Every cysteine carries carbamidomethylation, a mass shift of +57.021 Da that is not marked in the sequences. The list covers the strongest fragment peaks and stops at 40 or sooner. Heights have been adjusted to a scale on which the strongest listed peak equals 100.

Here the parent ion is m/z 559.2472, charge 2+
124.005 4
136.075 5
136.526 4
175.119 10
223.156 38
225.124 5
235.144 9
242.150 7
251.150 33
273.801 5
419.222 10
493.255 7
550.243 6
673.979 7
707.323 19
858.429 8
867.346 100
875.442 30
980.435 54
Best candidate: HLCSICGDR, 99%
Molecular formula: C43H72N16O15S2
Calculated monoisotopic mass: 1116.4804 Da
Error: -0.5 ppm
Intensity explained: 72%
Backbone bonds with an ion: 4 of 8
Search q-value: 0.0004
Observed mass: 1116.480 Da
Fragment annotation: 175.119 -> y1; 707.323 -> y6; 867.346 -> y7; 980.435 -> y8; 251.150 -> b2; 223.156 -> a2; 550.243 -> prec-H2O++

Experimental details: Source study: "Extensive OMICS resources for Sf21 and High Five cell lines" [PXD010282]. The study covers Spodoptera frugiperda and Trichoplusia ni. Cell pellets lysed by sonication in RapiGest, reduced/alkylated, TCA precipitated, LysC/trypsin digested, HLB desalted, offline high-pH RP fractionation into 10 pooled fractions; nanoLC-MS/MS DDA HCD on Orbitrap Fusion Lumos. The peptides come from proteins digested with trypsin. Fragment m/z values are singly charged equivalents where a charge could be assigned, and as recorded otherwise.